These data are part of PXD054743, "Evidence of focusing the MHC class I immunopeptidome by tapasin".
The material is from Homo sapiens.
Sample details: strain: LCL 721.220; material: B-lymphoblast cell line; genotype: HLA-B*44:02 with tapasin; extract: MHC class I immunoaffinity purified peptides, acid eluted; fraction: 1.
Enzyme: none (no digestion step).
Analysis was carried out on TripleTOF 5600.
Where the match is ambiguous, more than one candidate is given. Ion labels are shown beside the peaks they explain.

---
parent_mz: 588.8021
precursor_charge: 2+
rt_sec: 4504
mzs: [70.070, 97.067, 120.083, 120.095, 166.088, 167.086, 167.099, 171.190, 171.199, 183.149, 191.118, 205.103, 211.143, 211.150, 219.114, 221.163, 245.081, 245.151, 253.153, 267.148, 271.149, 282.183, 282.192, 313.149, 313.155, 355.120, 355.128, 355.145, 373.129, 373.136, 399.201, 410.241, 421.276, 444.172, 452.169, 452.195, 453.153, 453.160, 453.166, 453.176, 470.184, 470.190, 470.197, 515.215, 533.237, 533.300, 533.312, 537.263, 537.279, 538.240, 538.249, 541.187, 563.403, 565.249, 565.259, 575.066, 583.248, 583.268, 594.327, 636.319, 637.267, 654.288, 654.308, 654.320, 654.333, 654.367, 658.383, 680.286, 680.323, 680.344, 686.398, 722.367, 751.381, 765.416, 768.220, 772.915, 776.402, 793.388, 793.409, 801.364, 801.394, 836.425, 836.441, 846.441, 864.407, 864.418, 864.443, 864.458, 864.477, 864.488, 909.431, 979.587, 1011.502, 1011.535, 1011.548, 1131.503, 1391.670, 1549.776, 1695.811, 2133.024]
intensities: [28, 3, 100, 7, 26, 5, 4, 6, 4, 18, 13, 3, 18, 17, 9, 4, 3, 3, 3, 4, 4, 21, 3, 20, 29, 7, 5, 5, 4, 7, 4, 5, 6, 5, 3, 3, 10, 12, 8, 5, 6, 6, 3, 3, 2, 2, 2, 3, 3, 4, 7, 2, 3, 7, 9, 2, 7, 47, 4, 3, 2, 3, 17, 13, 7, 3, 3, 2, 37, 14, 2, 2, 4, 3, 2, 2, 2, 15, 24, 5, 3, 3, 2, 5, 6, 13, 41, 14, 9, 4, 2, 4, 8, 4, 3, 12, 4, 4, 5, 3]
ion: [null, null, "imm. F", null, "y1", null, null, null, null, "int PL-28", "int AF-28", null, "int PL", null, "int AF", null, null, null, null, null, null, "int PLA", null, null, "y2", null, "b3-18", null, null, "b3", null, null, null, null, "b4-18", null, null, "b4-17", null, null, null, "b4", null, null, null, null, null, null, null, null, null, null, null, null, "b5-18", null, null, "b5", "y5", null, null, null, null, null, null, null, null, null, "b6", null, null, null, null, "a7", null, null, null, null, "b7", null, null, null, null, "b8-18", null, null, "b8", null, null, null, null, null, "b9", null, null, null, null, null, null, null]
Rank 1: QEDPLPLAFF
Est. probability: 99%
Alternative assignments: n/a
Formula: C57H81N11O16
Error: +2.9 ppm
Share of listed intensity explained: 50%
Bond coverage: 7 of 9
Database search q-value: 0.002
Protein match: Notchless protein homolog 1 (NLE1, Q9NVX2)
Taxon: Homo sapiens
Neutral mass: 1175.590 Da
Residues whose order the peaks leave open: Q1-D3